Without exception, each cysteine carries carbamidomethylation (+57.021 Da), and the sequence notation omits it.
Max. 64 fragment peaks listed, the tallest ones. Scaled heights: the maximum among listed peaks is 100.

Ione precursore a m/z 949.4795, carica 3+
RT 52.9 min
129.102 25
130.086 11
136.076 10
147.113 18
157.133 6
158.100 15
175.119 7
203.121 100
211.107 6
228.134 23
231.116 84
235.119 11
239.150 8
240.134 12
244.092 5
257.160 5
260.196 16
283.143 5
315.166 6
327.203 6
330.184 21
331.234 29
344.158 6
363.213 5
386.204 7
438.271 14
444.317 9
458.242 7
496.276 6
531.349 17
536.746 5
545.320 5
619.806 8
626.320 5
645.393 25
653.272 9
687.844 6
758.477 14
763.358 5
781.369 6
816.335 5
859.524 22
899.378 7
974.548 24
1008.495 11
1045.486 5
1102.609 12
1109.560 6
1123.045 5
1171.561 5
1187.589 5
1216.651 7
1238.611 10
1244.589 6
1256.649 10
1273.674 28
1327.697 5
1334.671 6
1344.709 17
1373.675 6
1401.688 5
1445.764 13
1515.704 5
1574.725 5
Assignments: a2 203.121; b2 231.116; y3 331.234; y12 1273.674; y1-H2O 129.102; y6 645.393; y9 974.548; int VQ 228.134; y8 859.524; b3 330.184; y1 147.113; y13 1344.709; y5 531.349; y2 260.196; y7 758.477; y14 1445.764; y10 1102.609; y1-NH3 130.086; int PH 235.119; imm Y 136.076; y12-NH3 1256.649; b11 1238.611; y4 444.317; int PHGTME 653.272; b11(2+) 619.806; b4 458.242; int NSIA 386.204; y11 1216.651; int LNS 315.166; int VVQ 327.203; b10 1109.560; int TAGN 344.158; int QK 257.160; int QD 244.092; int KPH 363.213
Possible sequences:
  MVVQKPHGTMEYTAGNQDTLNSIALK	very strong, 99%
Mods: none; Theoretical neutral mass: 2845.4102 Da; Bond coverage: 19 of 25; Taxon: Homo sapiens

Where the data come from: Taxonomy: Homo sapiens. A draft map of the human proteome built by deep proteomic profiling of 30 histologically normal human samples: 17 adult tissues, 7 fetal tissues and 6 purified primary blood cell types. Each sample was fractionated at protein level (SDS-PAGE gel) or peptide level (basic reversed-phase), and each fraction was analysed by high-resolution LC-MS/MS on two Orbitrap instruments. Sample details: clinical group: histologically normal; time: adult; material: frontal cortex; extract: basic reversed-phase peptide fractionation; method: basic reversed-phase fractionation, LTQ Orbitrap Elite; fraction: 13. Proteins were digested with trypsin. Precursor fragmentation: HCD.